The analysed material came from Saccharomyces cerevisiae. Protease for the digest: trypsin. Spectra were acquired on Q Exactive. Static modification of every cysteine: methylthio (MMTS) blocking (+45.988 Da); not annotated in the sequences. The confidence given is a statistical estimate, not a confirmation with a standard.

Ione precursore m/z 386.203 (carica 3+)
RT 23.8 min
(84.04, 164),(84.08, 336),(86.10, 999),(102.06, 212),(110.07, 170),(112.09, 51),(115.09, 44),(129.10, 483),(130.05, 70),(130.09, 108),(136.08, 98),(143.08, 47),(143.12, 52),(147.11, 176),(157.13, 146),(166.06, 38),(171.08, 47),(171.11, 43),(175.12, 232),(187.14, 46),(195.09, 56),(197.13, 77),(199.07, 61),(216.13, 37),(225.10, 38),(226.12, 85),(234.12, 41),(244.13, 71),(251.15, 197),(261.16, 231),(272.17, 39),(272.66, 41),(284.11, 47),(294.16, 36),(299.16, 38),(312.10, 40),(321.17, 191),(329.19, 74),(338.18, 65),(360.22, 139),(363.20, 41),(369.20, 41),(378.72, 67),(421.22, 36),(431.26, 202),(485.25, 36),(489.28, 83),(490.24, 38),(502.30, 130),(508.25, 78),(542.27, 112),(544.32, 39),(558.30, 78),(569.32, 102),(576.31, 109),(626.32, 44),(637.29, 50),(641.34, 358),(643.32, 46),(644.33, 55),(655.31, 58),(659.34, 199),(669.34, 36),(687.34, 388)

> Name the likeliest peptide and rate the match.
LHSTSEAAVNK 99%

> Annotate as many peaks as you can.
Imm-E-H2O	84.04
Imm-K-NH3	84.08
Imm-L/I	86.10
Imm-E	102.06
Imm-H	110.07
y1-H2O	129.10
y1-NH3	130.09
y1	147.11
y4^2	216.13
y2-NH3	244.13
b2	251.15
y2	261.16
b3	338.18
y3	360.22
b4-H2O	421.22
y4	431.26
y5	502.30
b5-H2O	508.25
b6-H2O	637.29
b6	655.31

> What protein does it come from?
Mannan polymerase complexes subunit MNN9 (MNN9, P39107), residues 104 to 114.

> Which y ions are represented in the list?
y1, y2, y3, y4 and y5.

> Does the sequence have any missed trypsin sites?
No, none.

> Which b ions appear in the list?
b2, b3 and b6.